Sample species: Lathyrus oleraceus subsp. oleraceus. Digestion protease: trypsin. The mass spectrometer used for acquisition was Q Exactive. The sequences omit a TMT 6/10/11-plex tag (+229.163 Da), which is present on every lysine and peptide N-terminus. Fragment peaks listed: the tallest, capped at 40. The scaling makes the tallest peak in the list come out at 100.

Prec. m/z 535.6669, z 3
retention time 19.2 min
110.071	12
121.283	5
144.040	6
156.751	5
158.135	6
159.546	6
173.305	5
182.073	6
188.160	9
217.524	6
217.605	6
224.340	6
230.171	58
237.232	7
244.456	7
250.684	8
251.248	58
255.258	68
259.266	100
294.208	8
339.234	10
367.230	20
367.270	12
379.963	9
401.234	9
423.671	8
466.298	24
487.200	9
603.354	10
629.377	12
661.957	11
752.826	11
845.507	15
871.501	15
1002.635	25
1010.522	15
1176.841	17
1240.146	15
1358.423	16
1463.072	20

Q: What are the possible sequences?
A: HVHPGDKK
Reliability: 95%

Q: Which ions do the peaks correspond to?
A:
- imm(H), 110.071
- tag ion, 230.171
- a1, 339.234
- b1, 367.230
- y2^2, 367.270
- b2, 466.298
- b3, 603.354
- y5, 1002.635

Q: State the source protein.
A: Dehydrin 2 (Dhn2, O04117, Pisum sativum), residues 172 to 179; the same sequence is also encoded elsewhere (other genes: 1).